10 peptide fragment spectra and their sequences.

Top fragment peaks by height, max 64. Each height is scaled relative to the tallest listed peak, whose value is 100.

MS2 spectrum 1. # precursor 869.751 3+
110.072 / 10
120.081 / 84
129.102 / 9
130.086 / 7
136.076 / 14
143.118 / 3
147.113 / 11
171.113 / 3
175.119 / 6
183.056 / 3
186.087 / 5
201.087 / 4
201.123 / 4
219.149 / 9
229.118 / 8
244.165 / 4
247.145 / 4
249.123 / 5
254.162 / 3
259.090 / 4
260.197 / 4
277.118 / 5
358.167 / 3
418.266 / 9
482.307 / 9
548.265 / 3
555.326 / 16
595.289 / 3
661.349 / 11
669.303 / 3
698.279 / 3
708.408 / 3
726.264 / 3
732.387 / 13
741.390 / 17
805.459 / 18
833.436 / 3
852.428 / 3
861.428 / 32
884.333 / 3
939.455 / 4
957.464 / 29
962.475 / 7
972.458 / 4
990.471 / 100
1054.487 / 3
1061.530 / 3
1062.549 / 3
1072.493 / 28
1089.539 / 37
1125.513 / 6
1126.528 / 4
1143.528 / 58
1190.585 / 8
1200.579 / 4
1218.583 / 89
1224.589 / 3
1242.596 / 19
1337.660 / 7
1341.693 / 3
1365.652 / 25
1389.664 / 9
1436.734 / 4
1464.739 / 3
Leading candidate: RPYMLAEEVEFVADSEGEHGTLK [99%]
Peak annotations: 110.072 -> Imm-H, 120.081 -> Imm-F, 129.102 -> y1-H2O, 130.086 -> y1-NH3, 136.076 -> Imm-Y, 143.118 -> VA-CO internal, 147.113 -> y1, 171.113 -> VA internal, 201.087 -> AE internal, 201.123 -> y4-NH3++, 219.149 -> FV-CO internal, 229.118 -> EV internal, 247.145 -> FV internal, 249.123 -> EF-CO internal, 254.162 -> b2, 260.197 -> y2, 277.118 -> EF internal, 418.266 -> y4, 548.265 -> b4, 555.326 -> y5, 661.349 -> b5, 732.387 -> b6, 741.390 -> y7, 833.436 -> a7, 852.428 -> y8-H2O, 861.428 -> b7, 939.455 -> y9-H2O, 957.464 -> y9, 962.475 -> a8, 972.458 -> b8-H2O, 990.471 -> b8, 1054.487 -> y10-H2O, 1072.493 -> y10, 1089.539 -> b9, 1125.513 -> y11-H2O, 1143.528 -> y11, 1190.585 -> a10, 1200.579 -> b10-H2O, 1218.583 -> b10, 1224.589 -> y12-H2O, 1242.596 -> y12, 1337.660 -> a11, 1365.652 -> b11, 1389.664 -> y13

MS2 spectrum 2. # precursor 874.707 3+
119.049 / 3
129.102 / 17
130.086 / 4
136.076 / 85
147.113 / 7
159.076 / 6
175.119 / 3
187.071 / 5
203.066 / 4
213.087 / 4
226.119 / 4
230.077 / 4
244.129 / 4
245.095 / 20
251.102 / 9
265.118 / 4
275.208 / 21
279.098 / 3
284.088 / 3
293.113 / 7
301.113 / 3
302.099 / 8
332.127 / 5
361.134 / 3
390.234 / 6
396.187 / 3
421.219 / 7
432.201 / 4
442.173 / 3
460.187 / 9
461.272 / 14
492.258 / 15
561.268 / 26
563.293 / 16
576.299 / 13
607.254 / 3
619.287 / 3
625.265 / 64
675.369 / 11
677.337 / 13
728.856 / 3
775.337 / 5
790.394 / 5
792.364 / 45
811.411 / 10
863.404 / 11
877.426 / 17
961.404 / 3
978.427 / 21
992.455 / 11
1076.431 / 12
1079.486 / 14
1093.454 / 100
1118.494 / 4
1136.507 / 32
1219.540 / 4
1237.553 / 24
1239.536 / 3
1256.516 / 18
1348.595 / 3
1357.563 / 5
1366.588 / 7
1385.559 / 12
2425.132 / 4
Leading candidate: RTYAANDADDYETGSDSDVDADKK [99%]
Peak annotations: 129.102 -> y1-H2O, 130.086 -> y1-NH3, 136.076 -> Imm-Y, 147.113 -> y1, 159.076 -> TG internal, 187.071 -> DA internal, 203.066 -> SD internal, 230.077 -> ND internal, 244.129 -> DK internal, 251.102 -> DY-CO internal, 265.118 -> TY internal, 275.208 -> y2, 279.098 -> DY internal, 293.113 -> YE internal, 301.113 -> AND internal, 302.099 -> DAD internal, 361.134 -> TGSD internal, 390.234 -> y3, 421.219 -> b3, 432.201 -> b8++, 461.272 -> y4, 492.258 -> b4, 563.293 -> b5, 576.299 -> y5, 619.287 -> y12++, 675.369 -> y6, 677.337 -> b6, 775.337 -> b7-NH3, 790.394 -> y7, 792.364 -> b7, 863.404 -> b8, 877.426 -> y8, 961.404 -> b9-NH3, 978.427 -> b9, 992.455 -> y9, 1076.431 -> b10-NH3, 1079.486 -> y10, 1093.454 -> b10, 1118.494 -> y11-H2O, 1136.507 -> y11, 1219.540 -> y12-H2O, 1237.553 -> y12, 1256.516 -> b11, 1348.595 -> y13-H2O, 1357.563 -> a12, 1366.588 -> y13, 1385.559 -> b12

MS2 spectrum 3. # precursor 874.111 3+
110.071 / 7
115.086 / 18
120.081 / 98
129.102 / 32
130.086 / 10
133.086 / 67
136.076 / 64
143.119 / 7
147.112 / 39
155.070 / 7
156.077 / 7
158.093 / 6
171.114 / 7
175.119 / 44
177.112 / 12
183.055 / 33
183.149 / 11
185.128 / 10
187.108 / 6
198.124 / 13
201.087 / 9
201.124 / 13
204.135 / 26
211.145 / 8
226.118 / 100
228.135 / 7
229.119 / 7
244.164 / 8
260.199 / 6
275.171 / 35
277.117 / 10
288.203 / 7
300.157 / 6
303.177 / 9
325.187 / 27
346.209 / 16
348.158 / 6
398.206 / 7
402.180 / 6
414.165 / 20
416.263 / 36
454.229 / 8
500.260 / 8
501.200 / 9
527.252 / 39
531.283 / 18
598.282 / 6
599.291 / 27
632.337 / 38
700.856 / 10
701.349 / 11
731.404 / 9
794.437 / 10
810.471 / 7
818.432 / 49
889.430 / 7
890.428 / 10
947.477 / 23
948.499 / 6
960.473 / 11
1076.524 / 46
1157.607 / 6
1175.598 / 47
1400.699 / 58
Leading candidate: VAEFEELAAFLPQVEESVTDLQR [99%]
Peak annotations: 120.081 -> Imm-F, 143.119 -> a2, 158.093 -> y1-NH3, 171.114 -> b2, 175.119 -> y1, 300.157 -> b3, 303.177 -> y2, 325.187 -> PQV internal, 348.158 -> AEF internal, 416.263 -> y3, 454.229 -> PQVE internal, 531.283 -> y4, 632.337 -> y5, 700.856 -> y12++, 731.404 -> y6, 818.432 -> y7, 889.430 -> b8, 947.477 -> y8, 960.473 -> b9, 1076.524 -> y9, 1175.598 -> y10, 1400.699 -> y12

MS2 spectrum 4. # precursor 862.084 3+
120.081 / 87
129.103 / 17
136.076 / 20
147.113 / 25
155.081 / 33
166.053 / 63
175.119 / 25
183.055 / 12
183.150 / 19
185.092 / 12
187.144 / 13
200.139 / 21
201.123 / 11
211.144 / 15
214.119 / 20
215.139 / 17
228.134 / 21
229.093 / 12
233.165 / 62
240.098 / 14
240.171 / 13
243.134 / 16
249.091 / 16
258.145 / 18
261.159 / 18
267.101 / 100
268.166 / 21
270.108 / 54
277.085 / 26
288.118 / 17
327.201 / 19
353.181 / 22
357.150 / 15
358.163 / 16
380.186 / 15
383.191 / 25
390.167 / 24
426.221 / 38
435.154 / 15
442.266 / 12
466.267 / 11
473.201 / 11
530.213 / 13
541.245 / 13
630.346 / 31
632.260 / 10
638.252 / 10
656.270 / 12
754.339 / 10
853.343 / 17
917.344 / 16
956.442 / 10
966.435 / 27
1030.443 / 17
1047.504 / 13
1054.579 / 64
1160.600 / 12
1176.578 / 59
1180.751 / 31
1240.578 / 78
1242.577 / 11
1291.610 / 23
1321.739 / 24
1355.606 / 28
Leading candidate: IFGDDELVNLIDPILNM(ox)DDHNR [90%]
Peak annotations: 120.081 -> Imm-F, 175.119 -> y1, 233.165 -> a2, 261.159 -> b2, 327.201 -> LVN internal, 358.163 -> DEL internal, 426.221 -> y3, 435.154 -> FGDD internal, 541.245 -> y4, 638.252 -> y5-H2O, 656.270 -> y5, 917.344 -> y7, 966.435 -> y8-CH4SO, 1030.443 -> y8, 1176.578 -> y10-CH4SO, 1240.578 -> y10, 1291.610 -> y11-CH4SO, 1355.606 -> y11

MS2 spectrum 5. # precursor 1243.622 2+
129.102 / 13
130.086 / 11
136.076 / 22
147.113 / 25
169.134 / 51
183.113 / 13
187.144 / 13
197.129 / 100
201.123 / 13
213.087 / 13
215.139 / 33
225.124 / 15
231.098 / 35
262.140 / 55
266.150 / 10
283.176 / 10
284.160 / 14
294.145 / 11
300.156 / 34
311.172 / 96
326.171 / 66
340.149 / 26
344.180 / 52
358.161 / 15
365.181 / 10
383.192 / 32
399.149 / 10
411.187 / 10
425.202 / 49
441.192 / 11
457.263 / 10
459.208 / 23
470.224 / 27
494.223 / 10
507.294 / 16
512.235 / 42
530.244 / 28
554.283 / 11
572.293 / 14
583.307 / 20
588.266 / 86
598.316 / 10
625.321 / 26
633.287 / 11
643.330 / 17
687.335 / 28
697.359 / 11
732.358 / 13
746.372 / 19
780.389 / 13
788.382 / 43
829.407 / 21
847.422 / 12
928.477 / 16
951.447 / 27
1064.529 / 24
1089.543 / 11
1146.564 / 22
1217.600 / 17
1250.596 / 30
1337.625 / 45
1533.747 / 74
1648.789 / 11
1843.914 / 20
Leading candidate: LTELDAPVNPVSGELYTVYYDK [99%]
Peak annotations: 129.102 -> y1-H2O, 130.086 -> y1-NH3, 136.076 -> Imm-Y, 147.113 -> y1, 183.113 -> TV-H2O internal, 187.144 -> a2, 197.129 -> b2-H2O, 201.123 -> TV internal, 213.087 -> TE-H2O internal, 215.139 -> b2, 231.098 -> TE internal, 262.140 -> y2, 266.150 -> PVS-H2O internal, 284.160 -> PVS internal, 300.156 -> LDA internal, 311.172 -> PVN internal, 326.171 -> b3-H2O, 340.149 -> ELD-H2O internal, 344.180 -> b3, 358.161 -> ELD internal, 383.192 -> DAPV internal, 425.202 -> y3, 457.263 -> b4, 459.208 -> TELD internal, 470.224 -> PVSGE internal, 507.294 -> PVNPV internal, 554.283 -> b5-H2O, 572.293 -> b5, 583.307 -> PVSGEL internal, 588.266 -> y4, 625.321 -> b6-H2O, 643.330 -> b6, 687.335 -> y5, 788.382 -> y6, 951.447 -> y7, 1064.529 -> y8, 1250.596 -> y10, 1337.625 -> y11, 1533.747 -> y13, 1843.914 -> y16

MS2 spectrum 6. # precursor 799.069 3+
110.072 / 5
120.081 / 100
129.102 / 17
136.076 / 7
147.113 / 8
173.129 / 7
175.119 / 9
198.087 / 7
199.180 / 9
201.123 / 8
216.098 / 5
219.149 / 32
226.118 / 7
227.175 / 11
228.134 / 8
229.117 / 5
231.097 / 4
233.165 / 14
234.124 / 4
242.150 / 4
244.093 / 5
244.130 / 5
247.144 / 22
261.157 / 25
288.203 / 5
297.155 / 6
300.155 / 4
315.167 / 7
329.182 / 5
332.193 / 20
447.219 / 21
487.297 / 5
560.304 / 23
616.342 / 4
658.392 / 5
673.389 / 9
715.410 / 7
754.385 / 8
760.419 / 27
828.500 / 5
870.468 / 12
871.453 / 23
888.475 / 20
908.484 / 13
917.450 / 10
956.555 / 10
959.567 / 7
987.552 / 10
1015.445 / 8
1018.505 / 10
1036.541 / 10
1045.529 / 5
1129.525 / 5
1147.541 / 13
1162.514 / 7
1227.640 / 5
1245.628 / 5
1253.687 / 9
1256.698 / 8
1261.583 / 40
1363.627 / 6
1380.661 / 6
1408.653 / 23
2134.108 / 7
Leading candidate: VFLQEHYTENFVQSILDANK [99%]
Peak annotations: 110.072 -> Imm-H, 120.081 -> Imm-F, 129.102 -> y1-H2O, 136.076 -> Imm-Y, 147.113 -> y1, 173.129 -> SI-CO internal, 198.087 -> QS-H2O internal, 199.180 -> IL-CO internal, 201.123 -> SI internal, 216.098 -> QS internal, 219.149 -> a2, 227.175 -> IL internal, 228.134 -> VQ internal, 229.117 -> LD internal, 231.097 -> TE internal, 242.150 -> LQ internal, 244.093 -> EN internal, 244.130 -> y2-NH3, 247.144 -> b2, 261.157 -> y2, 300.155 -> LDA internal, 315.167 -> y3-NH3, 329.182 -> QSI internal, 332.193 -> y3, 447.219 -> y4, 560.304 -> y5, 673.389 -> y6, 754.385 -> b6, 760.419 -> y7, 870.468 -> y8-H2O, 871.453 -> y8-NH3, 888.475 -> y8, 917.450 -> b7, 987.552 -> y9, 1018.505 -> b8, 1129.525 -> b9-H2O, 1147.541 -> b9, 1261.583 -> b10, 1380.661 -> a11, 1408.653 -> b11

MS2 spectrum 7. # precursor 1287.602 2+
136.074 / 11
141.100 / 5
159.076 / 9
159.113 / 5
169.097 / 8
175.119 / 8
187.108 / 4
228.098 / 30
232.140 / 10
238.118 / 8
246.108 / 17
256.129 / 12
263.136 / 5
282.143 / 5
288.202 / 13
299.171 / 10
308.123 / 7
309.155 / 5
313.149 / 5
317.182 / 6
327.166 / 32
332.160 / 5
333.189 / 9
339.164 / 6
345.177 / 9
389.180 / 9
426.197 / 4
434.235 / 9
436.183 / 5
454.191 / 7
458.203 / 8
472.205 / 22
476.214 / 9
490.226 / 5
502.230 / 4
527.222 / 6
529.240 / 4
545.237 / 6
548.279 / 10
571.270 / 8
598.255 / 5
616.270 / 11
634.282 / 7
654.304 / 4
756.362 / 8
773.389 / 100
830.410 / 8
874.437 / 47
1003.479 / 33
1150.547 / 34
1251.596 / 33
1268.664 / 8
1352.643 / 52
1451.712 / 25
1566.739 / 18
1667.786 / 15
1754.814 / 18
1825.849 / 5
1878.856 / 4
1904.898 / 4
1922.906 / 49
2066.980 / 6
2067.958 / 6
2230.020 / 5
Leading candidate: SASVYGSPASTDVTTFETPQNTTGR [99%]
Peak annotations: 136.074 -> Imm-Y, 159.076 -> b2, 159.113 -> SV-CO internal, 169.097 -> PA internal, 175.119 -> y1, 187.108 -> SV internal, 228.098 -> b3-H2O, 232.140 -> y2, 238.118 -> SPA-H2O internal, 246.108 -> b3, 256.129 -> SPA internal, 263.136 -> VY internal, 308.123 -> YGS internal, 313.149 -> GSPA internal, 317.182 -> a4, 327.166 -> b4-H2O, 333.189 -> y3, 345.177 -> b4, 434.235 -> y4, 472.205 -> PASTD internal, 490.226 -> b5-H2O, 548.279 -> y5, 571.270 -> PASTDV internal, 634.282 -> b7-H2O, 756.362 -> y7-NH3, 773.389 -> y7, 874.437 -> y8, 1003.479 -> y9, 1150.547 -> y10, 1251.596 -> y11, 1352.643 -> y12, 1451.712 -> y13, 1566.739 -> y14, 1667.786 -> y15, 1754.814 -> y16, 1825.849 -> y17, 1904.898 -> y18-H2O, 1922.906 -> y18, 2230.020 -> y21

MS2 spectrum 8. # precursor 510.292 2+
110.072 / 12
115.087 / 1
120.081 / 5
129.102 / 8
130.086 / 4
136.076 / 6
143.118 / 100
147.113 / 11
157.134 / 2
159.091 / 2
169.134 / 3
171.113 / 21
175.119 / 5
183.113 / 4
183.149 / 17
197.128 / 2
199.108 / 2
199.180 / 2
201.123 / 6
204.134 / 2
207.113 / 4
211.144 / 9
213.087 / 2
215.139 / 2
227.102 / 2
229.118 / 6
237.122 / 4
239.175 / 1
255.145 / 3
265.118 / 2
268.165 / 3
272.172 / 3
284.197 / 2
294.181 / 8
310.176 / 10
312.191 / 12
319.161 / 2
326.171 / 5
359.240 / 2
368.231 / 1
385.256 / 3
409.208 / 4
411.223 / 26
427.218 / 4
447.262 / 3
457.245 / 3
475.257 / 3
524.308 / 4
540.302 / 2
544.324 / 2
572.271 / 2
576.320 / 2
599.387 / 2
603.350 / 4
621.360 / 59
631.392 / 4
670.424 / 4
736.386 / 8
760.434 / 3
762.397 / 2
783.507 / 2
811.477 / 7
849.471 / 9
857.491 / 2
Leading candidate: GILDPITYK [99%]
Peak annotations: 129.102 -> y1-H2O, 130.086 -> y1-NH3, 136.076 -> Imm-Y, 143.118 -> a2, 147.113 -> y1, 171.113 -> b2, 183.149 -> PI-CO internal, 197.128 -> IT-H2O internal, 201.123 -> LD-CO internal, 211.144 -> PI internal, 213.087 -> DP internal, 215.139 -> IT internal, 229.118 -> LD internal, 237.122 -> TY-CO internal, 265.118 -> TY internal, 284.197 -> b3, 294.181 -> PIT-H2O internal, 310.176 -> y2, 312.191 -> PIT internal, 326.171 -> LDP internal, 411.223 -> y3, 427.218 -> DPIT internal, 475.257 -> PITY internal, 524.308 -> y4, 603.350 -> y5-H2O, 621.360 -> y5, 736.386 -> y6, 849.471 -> y7

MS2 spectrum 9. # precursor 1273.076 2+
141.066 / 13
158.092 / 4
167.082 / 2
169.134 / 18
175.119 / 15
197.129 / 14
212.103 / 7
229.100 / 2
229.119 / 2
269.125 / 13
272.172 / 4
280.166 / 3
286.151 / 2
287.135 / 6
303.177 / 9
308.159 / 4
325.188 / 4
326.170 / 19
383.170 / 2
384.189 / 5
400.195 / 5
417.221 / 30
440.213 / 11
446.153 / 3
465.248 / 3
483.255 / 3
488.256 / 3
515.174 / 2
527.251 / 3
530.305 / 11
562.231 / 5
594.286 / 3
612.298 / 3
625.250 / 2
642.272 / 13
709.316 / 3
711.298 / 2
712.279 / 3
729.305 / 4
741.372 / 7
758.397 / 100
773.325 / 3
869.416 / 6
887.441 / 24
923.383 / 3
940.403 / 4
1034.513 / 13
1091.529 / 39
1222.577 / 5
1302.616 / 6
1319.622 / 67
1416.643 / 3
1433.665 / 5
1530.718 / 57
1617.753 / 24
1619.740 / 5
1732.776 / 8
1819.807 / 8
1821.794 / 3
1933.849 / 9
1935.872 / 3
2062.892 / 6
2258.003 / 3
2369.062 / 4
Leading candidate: GTQPVENSDSPNPMGFEPMINQR [99%]
Peak annotations: 141.066 -> b2-H2O, 158.092 -> y1-NH3, 169.134 -> PV-CO internal, 175.119 -> y1, 197.129 -> PV internal, 212.103 -> PN internal, 229.100 -> PM internal, 229.119 -> VE internal, 269.125 -> b3-H2O, 286.151 -> y2-NH3, 287.135 -> b3, 303.177 -> y2, 308.159 -> PVE-H2O internal, 325.188 -> QPV internal, 326.170 -> PVE internal, 384.189 -> b4, 400.195 -> y3-NH3, 417.221 -> y3, 440.213 -> PVEN internal, 446.153 -> ENSD internal, 465.248 -> b5-H2O, 483.255 -> b5, 530.305 -> y4, 562.231 -> PMGFE internal, 594.286 -> b6-H2O, 612.298 -> b6, 642.272 -> PVENSD internal, 709.316 -> b7-NH3, 741.372 -> y6-NH3, 758.397 -> y6, 887.441 -> y7, 1034.513 -> y8, 1091.529 -> y9, 1222.577 -> y10, 1319.622 -> y11, 1416.643 -> y12-NH3, 1433.665 -> y12, 1530.718 -> y13, 1617.753 -> y14, 1732.776 -> y15, 1819.807 -> y16, 1933.849 -> y17, 2062.892 -> y18, 2369.062 -> y21-H2O

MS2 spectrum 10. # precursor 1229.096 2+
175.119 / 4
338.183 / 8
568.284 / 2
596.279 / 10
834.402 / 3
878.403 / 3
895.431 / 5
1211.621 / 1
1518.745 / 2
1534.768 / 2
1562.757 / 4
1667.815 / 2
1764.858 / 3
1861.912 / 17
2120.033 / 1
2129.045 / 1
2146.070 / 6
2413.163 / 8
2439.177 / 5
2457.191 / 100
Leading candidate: (pyro)-QAEQRPPPPVQSYTPPAYEYR [90%]
Peak annotations: 175.119 -> y1, 338.183 -> y2, 568.284 -> a5, 596.279 -> b5, 834.402 -> y14++, 878.403 -> y7-NH3, 895.431 -> y7, 1211.621 -> b11, 1534.768 -> a14, 1562.757 -> b14, 1667.815 -> y14, 1764.858 -> y15, 1861.912 -> y16, 2129.045 -> y18-NH3, 2146.070 -> y18, 2457.191 -> p

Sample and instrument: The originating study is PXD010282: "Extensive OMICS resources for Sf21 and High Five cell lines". Organisms in this study: Spodoptera frugiperda and Trichoplusia ni. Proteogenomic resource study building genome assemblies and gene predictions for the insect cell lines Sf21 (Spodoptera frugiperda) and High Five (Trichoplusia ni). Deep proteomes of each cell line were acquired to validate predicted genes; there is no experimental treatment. Proteins were subjected to digestion with trypsin. Multiply charged fragments may be listed at their singly charged m/z, since the data were charge-deconvoluted.